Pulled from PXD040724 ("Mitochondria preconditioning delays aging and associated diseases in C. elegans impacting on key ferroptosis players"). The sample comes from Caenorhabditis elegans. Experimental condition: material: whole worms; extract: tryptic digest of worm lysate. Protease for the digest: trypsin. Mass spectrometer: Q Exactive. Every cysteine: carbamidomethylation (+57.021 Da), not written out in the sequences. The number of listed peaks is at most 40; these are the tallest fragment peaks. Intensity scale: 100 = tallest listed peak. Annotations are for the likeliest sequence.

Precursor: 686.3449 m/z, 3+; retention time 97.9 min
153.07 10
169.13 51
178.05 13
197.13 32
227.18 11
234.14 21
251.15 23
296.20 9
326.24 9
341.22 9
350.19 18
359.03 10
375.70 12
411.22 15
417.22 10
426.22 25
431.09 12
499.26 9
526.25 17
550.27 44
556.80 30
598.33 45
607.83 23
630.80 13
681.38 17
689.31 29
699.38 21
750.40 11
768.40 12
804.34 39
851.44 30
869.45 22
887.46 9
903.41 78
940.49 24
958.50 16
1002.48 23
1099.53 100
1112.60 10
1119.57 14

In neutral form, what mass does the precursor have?
Take the m/z, subtract 1.00728, multiply what remains by 3, and you get 2056.013 Da.

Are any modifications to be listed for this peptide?
Nope.

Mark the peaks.
234.14 y2, 526.25 y4, 689.31 y5, 804.34 y6, 903.41 y7, 1002.48 y8, 1099.53 y9, 550.27 y9++, 251.15 b2, 499.26 b4, 598.33 b5, 699.38 b6, 350.19 b6++, 887.46 b8, 958.50 b9, 681.38 b6-H2O, 768.40 b7-H2O, 869.45 b8-H2O, 940.49 b9-H2O, 169.13 int PV-CO, 197.13 int PV, 296.20 int PVV, 411.22 int PVVD

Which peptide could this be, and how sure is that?
LHTFVTSTAPVVDYYESK
Probability: 99%

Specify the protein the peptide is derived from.
Adenylate kinase isoenzyme 1 (F38B2.4, Q20140), residues 163 to 180.

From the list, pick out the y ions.
y2, y4, y5, y6, y7, y8 and y9.

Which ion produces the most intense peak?
m/z: 1099.53 | Ion: y9 | Description: the last 9 residues (PVVDYYESK), charge 1+

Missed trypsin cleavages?
There are none.